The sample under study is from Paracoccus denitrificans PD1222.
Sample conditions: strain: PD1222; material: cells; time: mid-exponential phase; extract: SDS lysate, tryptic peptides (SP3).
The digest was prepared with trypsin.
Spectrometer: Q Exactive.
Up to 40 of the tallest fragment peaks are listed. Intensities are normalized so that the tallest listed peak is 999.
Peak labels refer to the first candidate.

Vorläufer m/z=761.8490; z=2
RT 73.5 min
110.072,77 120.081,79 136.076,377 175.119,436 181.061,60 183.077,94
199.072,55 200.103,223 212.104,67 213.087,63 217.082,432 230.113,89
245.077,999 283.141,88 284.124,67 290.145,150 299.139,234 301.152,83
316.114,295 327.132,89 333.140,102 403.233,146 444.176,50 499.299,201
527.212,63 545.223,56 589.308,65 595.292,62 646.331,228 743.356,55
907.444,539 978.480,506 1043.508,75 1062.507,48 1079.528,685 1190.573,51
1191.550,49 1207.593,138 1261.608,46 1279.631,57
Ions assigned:
- 120.081: immonium F
- 175.119: y1
- 200.103: int. AQ
- 212.104: int. QT-H2O
- 217.082: a2
- 230.113: int. QT
- 245.077: b2
- 283.141: int. AQT-H2O
- 290.145: y2
- 301.152: int. AQT
- 316.114: b3
- 403.233: y3
- 444.176: b4
- 527.212: b5-H2O
- 545.223: b5
- 589.308: y4
- 595.292: y10-H2O++
- 646.331: y5
- 907.444: y7
- 978.480: y8
- 1062.507: y9-NH3
- 1079.528: y9
- 1207.593: y10
- 1261.608: y11-NH3
Peptide call: DEAQTAFNGWIDR
P(correct): 99%
Modifications: none
Molecular formula: C66H95N19O23
Intensity explained: 77%
Backbone bonds with an ion: 10 of 12
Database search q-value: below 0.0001
Protein match: Accessory factor UbiK family protein (Pden_2214, A1B462)
Protein positions: 27-39
Protein's organism: Paracoccus denitrificans
Precursor neutral mass: 1521.683 Da